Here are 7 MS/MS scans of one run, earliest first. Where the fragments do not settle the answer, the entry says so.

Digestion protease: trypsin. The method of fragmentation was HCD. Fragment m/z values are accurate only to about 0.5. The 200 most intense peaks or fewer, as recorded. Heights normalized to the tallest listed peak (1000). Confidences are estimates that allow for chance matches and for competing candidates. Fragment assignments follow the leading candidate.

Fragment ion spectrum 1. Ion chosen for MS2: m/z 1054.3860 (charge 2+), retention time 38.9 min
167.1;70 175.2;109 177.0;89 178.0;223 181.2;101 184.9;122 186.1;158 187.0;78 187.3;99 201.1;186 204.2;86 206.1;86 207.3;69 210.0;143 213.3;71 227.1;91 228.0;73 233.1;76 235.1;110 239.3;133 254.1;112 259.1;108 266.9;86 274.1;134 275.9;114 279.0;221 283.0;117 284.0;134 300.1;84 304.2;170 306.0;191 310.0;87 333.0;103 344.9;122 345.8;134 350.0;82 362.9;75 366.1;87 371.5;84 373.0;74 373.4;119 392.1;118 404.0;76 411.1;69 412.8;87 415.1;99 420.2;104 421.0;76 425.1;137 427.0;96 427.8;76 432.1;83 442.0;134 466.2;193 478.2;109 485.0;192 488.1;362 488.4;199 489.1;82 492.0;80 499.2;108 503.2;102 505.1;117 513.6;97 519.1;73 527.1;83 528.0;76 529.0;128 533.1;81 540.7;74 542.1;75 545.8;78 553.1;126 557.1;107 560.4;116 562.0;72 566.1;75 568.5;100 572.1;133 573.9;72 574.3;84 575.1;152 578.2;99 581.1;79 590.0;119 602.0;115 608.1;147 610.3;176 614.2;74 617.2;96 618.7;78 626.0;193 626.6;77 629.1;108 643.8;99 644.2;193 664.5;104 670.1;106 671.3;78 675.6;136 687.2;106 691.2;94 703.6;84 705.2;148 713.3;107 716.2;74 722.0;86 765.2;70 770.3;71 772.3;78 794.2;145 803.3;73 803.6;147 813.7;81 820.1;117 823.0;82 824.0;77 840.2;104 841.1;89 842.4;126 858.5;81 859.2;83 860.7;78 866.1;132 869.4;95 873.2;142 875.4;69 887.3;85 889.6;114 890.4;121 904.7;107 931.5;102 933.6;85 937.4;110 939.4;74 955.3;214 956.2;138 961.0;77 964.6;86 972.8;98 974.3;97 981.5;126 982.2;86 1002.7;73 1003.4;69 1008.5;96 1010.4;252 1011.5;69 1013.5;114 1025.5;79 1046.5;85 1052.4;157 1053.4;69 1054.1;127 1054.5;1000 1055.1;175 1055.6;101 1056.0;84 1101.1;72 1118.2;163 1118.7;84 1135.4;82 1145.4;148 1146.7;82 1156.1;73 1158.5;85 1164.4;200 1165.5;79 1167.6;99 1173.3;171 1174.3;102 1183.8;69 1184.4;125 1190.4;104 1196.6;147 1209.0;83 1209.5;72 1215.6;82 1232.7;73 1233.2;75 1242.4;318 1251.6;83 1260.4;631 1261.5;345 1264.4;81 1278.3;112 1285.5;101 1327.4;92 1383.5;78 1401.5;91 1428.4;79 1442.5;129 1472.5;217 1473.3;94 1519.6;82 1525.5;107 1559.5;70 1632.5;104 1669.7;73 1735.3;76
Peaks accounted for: 274.1 y3 +SAP, 306.0 b3 +AAY, 873.2 b7, 1010.4 b8 +H, 1173.3 b9 +Y, 1260.4 b10 +S, 1472.5 b12 +PD, 1632.5 b13 +C(cam), 566.1 b5-18, 1242.4 b10-18, 716.2 a6, 1011.5 b8 13C, 1174.3 b9 13C, 1261.5 b10 13C, 1473.3 b12 13C
Top hit: AAYDYC(cam)EHYSPDC(cam)DSSAP
Confidence in the match: 75%
Other possibilities: none of these [25%]

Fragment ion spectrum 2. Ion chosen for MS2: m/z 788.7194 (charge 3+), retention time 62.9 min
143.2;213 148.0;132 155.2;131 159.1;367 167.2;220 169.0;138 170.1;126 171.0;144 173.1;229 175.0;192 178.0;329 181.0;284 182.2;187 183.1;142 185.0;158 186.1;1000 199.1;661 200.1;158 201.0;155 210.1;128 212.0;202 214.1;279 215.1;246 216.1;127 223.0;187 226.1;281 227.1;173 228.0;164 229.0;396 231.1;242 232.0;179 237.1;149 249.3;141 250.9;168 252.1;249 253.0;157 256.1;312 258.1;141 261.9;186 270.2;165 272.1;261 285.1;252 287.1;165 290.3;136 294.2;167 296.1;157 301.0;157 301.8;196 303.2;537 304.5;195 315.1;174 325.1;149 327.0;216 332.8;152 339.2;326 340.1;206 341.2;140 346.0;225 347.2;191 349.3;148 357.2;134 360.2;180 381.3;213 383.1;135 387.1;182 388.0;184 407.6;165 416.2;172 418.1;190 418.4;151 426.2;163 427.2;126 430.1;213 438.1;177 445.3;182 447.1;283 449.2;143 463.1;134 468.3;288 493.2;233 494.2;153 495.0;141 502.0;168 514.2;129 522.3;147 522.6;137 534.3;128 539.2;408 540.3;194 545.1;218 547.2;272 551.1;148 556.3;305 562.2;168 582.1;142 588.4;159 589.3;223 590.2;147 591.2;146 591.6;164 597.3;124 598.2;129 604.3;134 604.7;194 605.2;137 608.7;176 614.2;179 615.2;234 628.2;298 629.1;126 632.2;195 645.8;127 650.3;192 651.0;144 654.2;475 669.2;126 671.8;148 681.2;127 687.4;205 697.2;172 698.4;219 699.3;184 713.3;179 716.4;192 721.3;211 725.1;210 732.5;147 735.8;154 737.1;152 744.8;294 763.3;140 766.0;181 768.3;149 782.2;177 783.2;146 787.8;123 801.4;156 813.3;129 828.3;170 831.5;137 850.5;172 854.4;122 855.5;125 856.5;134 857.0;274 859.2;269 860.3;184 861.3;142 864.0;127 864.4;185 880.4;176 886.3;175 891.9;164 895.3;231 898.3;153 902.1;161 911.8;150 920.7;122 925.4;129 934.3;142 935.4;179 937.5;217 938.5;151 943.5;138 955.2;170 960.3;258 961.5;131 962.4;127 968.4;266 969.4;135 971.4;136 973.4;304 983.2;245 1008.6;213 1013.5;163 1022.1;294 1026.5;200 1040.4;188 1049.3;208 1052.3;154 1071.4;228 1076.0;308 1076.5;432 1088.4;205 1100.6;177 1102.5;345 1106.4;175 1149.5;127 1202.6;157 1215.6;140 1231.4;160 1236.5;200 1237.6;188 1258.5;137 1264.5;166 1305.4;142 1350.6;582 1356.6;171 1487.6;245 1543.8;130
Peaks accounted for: 175.0 y1 +R, 539.2 y4 +GIH(cam), 654.2 y5 +D, 880.4 y7 +LI, 937.5 y8 +G, 1236.5 y11 +NGQ, 1350.6 y12 +N, 1487.6 y13 +H, 1040.4 y17^2+, 1076.5 y18^2+ +A, 214.1 b2 +NV, 285.1 b3 +A, 650.3 b11^2+, 186.1 a2, 159.1 immonium W, 540.3 y4 13C, 938.5 y8 13C, 1237.6 y11 13C
Top hit: NVAC(cam)WFVHNNGQGLIDGIH(cam)R
Confidence in the match: 70%
Other possibilities: none of these [30%]

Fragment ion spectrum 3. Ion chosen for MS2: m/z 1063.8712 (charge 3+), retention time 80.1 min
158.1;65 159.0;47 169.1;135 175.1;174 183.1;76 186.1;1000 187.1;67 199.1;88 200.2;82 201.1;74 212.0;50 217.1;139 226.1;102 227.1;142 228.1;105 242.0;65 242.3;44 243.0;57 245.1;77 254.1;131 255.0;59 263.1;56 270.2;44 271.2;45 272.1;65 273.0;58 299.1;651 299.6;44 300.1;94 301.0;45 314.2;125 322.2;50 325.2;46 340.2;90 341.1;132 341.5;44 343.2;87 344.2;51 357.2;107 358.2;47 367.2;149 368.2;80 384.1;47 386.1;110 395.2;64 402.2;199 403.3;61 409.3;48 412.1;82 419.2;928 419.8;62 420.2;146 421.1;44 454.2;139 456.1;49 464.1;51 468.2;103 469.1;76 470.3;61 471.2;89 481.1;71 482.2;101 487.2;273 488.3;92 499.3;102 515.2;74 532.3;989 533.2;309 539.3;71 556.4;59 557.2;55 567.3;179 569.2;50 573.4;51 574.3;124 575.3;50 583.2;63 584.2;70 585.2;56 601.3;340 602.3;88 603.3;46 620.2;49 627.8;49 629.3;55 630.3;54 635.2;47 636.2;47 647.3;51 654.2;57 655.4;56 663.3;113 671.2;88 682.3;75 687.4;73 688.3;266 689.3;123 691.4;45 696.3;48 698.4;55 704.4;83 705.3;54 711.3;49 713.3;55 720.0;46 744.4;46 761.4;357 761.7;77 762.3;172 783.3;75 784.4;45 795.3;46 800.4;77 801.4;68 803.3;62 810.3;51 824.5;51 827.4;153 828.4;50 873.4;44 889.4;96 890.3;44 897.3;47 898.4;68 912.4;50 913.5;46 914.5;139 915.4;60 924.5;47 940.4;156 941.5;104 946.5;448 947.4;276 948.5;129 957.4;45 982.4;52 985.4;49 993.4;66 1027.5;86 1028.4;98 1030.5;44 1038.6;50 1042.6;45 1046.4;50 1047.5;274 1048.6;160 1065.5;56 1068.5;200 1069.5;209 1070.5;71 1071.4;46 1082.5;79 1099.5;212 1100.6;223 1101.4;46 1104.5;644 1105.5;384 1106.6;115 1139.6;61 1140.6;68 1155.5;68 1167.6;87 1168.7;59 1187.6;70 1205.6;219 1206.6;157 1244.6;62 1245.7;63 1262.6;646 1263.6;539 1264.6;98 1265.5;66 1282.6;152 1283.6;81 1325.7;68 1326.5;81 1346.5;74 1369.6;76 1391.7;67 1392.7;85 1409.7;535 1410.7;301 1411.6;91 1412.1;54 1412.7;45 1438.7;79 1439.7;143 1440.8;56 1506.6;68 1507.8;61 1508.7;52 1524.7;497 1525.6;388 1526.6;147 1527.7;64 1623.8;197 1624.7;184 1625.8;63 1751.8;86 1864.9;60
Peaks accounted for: 175.1 y1 +R, 322.2 y2 +F, 419.2 y3 +P, 532.3 y4 +I, 647.3 y5 +D, 704.4 y6 +G, 761.4 y7 +G, 889.4 y8 +Q, 946.5 y9 +G, 1047.5 y10 +T, 1104.5 y11 +G, 1205.6 y12 +T, 1262.6 y13 +G, 1409.7 y14 +F, 1524.7 y15 +D, 1623.8 y16 +V, 1751.8 y17 +Q, 1864.9 y18 +L, 186.1 b2 +AN, 299.1 b3 +L, 412.1 b4 +L, 499.3 b5 +S, 800.4 b8 +PFG, 985.4 b9 +K(cam), 1099.5 b10 +N, 1325.7 b12 +PE, 663.3 b12^2+, 1438.7 b13 +L, 402.2 y3-17, 687.4 y6-17, 744.4 y7-17, 1030.5 y10-17, 1244.6 y13-18, 1392.7 y14-17, 169.1 b2-17, 395.2 b4-17, 482.2 b5-17, 271.2 a3, 403.3 y3-17 13C, 533.2 y4 13C, 890.3 y8 13C, 947.4 y9 13C, 1048.6 y10 13C, 1105.5 y11 13C, 1206.6 y12 13C, 1263.6 y13 13C, 1410.7 y14 13C, 1525.6 y15 13C, 1624.7 y16 13C
Top hit: ANLLSPFGK(cam)NPELQVDFGTGTGQGGDIPFR
Confidence in the match: 65%
Other possibilities: none of these [35%]

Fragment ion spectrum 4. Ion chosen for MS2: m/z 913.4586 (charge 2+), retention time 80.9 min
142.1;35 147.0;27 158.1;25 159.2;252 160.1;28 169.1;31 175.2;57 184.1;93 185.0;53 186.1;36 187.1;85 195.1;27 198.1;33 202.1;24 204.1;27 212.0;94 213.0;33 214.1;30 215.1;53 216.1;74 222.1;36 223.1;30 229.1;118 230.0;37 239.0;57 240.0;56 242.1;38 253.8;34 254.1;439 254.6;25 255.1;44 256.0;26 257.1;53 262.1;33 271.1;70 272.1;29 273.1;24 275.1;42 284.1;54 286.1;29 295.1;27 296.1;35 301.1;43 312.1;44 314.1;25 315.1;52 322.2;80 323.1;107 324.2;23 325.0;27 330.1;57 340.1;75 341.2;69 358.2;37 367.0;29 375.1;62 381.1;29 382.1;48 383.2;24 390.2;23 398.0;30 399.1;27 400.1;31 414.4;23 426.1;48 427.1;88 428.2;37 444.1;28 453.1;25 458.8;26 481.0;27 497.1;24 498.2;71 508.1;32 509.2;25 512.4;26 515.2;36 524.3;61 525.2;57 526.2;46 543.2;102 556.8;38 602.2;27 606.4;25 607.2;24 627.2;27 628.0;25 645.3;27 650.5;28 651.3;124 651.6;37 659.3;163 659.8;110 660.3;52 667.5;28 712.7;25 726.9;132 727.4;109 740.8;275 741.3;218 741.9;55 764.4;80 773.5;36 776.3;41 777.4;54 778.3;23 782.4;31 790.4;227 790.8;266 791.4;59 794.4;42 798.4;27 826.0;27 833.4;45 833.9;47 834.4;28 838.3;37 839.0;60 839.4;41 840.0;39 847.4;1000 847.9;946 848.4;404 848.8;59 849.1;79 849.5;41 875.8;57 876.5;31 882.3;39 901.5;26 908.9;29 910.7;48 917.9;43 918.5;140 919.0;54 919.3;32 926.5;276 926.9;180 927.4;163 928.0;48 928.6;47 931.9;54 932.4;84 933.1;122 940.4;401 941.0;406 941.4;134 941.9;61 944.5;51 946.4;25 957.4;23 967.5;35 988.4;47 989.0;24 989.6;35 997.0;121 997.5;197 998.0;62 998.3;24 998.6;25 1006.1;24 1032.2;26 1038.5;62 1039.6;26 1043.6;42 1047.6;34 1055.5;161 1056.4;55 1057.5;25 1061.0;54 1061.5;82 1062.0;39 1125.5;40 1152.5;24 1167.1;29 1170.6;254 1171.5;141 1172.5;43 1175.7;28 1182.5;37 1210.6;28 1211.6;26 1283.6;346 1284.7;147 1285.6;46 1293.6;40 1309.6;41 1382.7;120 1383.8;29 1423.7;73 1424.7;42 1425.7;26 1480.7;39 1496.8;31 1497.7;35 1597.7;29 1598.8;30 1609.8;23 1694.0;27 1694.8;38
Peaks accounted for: 175.2 y1 +R, 262.1 y2 +S, 375.1 y3 +L, 651.3 y5 +FE, 764.4 y6 +I, 927.4 y7 +Y, 1055.5 y8 +Q, 1170.6 y9 +D, 1283.6 y10 +L, 1382.7 y11 +V, 1496.8 y12 +N, 1597.7 y13 +T, 229.1 b2 +(cam)-GN, 330.1 b3 +T, 444.1 b4 +N, 543.2 b5 +V, 158.1 y1-17, 358.2 y3-17, 1038.5 y8-17, 790.4 y13-18^2+, 847.4 y14-18^2+, 212.0 b2-17, 312.1 b3-18, 426.1 b4-18, 427.1 b4-17, 515.2 a5, 1039.6 y8-17 13C, 1056.4 y8 13C, 1171.5 y9 13C, 1284.7 y10 13C, 1383.8 y11 13C, 1497.7 y12 13C, 1598.8 y13 13C
Top hit: (cam)-GNTNVLDQYIFELSR
Confidence in the match: 65%
Other possibilities: none of these [35%]

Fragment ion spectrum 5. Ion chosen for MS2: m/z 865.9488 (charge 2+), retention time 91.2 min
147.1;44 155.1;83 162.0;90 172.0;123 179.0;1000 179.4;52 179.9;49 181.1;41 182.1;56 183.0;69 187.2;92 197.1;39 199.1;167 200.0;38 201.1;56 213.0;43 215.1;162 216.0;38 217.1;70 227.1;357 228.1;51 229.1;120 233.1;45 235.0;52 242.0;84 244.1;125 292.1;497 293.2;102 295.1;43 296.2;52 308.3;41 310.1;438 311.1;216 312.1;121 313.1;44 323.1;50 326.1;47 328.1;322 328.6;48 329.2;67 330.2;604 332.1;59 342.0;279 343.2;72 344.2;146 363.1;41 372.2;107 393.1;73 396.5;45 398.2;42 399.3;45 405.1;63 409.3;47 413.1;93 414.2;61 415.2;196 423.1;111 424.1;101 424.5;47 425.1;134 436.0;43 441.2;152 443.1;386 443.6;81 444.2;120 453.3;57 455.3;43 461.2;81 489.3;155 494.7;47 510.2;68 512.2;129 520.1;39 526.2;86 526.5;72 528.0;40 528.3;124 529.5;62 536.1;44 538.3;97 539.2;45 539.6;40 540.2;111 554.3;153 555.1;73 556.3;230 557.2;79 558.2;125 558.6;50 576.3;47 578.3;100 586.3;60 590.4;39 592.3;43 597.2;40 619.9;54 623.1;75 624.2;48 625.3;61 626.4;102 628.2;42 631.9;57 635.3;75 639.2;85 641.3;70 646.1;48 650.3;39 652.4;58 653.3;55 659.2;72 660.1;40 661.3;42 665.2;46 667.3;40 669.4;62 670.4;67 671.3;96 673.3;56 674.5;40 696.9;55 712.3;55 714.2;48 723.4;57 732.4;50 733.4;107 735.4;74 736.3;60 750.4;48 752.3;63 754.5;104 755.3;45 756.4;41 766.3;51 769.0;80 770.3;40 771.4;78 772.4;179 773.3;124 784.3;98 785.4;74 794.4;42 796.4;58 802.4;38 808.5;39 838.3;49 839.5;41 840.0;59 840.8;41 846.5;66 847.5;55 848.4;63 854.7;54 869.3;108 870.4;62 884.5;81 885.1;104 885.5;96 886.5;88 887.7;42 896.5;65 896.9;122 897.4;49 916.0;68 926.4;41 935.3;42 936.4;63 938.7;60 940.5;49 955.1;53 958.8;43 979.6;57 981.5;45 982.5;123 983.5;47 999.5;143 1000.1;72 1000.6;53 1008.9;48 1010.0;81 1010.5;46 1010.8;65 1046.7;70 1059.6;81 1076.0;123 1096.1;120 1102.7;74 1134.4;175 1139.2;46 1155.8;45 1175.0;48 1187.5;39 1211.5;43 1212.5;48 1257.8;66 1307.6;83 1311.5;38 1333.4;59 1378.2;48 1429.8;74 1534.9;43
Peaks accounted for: 179.0 y1 +C(cam), 292.1 y2 +L, 635.3 y5 +ETI, 215.1 b2 +IT, 330.2 b3 +D, 443.1 b4 +L, 556.3 b5 +I, 772.4 b7 +TD, 885.5 b8 +L, 999.5 b9 +N, 162.0 y1-17, 197.1 b2-18, 538.3 b5-18, 981.5 b9-18, 982.5 b9-17, 1534.9 b14-18, 187.2 a2, 415.2 a4, 528.3 a5, 539.2 b5-18 13C, 557.2 b5 13C, 983.5 b9-17 13C
Top hit: ITDLITDLNPETILC(cam)
Confidence in the match: 99%
Other possibilities: -
Mass error: +1.3 ppm
Backbone bonds with an ion: 10 of 14
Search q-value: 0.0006

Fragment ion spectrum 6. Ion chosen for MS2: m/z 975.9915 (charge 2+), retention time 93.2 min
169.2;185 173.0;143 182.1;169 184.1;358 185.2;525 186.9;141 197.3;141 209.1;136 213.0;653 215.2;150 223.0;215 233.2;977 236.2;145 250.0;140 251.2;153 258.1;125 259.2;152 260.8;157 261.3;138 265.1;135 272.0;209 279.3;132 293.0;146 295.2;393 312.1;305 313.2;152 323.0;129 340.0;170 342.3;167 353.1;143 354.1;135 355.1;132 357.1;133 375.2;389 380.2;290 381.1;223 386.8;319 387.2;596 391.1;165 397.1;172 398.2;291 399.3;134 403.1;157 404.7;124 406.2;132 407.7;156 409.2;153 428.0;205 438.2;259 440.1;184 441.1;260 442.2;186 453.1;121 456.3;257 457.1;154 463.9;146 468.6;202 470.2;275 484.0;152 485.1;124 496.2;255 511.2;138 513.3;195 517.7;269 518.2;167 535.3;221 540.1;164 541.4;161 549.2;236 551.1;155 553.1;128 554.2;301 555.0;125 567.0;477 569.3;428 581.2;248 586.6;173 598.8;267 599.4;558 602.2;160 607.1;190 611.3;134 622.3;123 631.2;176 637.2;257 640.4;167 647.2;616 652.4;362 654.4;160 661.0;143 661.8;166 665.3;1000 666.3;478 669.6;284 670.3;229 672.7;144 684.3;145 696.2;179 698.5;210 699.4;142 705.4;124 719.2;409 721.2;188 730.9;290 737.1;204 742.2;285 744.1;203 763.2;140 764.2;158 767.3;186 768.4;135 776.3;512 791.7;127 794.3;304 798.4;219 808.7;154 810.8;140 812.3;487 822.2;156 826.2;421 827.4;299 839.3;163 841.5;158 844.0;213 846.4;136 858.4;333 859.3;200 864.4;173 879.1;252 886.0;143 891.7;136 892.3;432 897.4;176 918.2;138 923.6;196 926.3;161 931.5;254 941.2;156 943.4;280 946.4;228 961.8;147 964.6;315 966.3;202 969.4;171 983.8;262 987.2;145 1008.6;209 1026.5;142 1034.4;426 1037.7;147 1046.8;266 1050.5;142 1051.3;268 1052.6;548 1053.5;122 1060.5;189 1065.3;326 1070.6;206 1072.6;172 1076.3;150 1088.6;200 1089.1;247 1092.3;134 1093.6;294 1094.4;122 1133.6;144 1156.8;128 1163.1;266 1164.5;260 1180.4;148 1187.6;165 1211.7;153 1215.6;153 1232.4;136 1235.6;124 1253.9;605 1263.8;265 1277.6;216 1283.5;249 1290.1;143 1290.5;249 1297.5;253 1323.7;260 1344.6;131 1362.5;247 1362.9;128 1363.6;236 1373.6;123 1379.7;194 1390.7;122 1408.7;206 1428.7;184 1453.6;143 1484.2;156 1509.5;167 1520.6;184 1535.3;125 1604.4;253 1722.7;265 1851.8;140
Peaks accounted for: 182.1 y1 +Y, 295.2 y2 +L, 1253.9 y10, 1851.8 y16, 213.0 b2 +VL, 312.1 b3 +V, 456.3 b5 +SG, 569.3 b6 +L, 698.5 b7 +E, 1070.6 b11, 1362.5 b13 +YE, 438.2 b5-18, 1052.6 b11-18, 1215.6 b12-18, 1344.6 b13-18, 185.2 a2, 670.3 a7, 1053.5 b11-18 13C
Top hit: VLVSGLEPSTSYEFFLY
Confidence in the match: 90%
Other possibilities: -
Mass error: +1.1 ppm
Backbone bonds with an ion: 10 of 16
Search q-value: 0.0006

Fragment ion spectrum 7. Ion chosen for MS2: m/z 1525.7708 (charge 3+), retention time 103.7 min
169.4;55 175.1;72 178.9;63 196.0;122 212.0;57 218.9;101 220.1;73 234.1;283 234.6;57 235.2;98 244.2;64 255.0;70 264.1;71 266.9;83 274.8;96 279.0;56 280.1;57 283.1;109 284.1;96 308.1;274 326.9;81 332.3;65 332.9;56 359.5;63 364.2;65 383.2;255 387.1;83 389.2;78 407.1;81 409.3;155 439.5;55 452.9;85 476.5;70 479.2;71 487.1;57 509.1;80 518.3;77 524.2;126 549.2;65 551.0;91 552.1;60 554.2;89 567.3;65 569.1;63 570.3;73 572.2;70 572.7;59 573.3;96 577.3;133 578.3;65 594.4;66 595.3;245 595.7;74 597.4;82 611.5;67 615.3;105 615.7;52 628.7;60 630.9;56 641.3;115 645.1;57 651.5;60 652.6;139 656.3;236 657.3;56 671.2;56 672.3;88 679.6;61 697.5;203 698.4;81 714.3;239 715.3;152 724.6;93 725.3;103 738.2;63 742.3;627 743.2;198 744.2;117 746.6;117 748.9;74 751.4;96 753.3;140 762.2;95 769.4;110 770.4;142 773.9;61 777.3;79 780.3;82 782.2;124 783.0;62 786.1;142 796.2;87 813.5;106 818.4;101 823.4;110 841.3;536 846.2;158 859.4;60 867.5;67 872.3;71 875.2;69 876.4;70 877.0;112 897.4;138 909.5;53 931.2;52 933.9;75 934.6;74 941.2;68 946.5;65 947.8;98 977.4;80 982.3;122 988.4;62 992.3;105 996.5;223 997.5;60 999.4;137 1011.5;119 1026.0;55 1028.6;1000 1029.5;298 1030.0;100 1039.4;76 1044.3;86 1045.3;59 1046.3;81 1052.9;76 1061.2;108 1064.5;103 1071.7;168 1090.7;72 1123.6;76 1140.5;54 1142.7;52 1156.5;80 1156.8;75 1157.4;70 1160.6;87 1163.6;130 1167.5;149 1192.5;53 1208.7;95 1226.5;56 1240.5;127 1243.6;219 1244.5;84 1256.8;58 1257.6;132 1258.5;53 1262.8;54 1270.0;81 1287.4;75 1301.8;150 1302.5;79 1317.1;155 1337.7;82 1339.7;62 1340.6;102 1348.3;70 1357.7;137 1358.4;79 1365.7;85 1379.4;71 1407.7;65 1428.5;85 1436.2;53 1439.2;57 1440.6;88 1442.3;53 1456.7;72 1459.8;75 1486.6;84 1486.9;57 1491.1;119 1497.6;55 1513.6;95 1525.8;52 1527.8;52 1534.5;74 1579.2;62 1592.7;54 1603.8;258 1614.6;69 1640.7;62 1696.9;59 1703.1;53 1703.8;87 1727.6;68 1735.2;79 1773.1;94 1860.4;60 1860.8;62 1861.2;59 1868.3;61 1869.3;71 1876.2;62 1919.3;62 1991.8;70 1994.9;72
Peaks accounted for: 175.1 y1 +R, 383.2 y3 +AH, 818.4 y6 +C(cam)QF, 1028.6 y8 +PI, 1156.5 y9 +K, 1243.6 y10 +S, 1357.7 y11 +N, 1456.7 y12 +V, 1603.8 y13 +F, 308.1 b2 +(cam)-LH, 409.3 b3 +T, 524.2 b4 +D, 595.3 b5 +A, 742.3 b6 +F, 841.3 b7 +V, 1123.6 b10 +PGQ, 999.4 b17^2+, 1486.9 b25^2+, 641.3 y5-17, 1011.5 y8-17, 1340.6 y11-17, 577.3 b5-18, 823.4 b7-18, 280.1 a2, 578.3 b5-18 13C, 743.2 b6 13C, 1029.5 y8 13C, 1244.5 y10 13C
Top hit: (cam)-LHTDAFVPGQPFELQFLVLENEYQVFVNSKPIC(cam)QFAHR
Confidence in the match: 30%
Other possibilities: LH(cam)TDAFVPGQPFELQFLVLENEYQVFVNSKPIC(cam)QFAHR [5%]; none of these [65%]
These differ only in where the modification sits.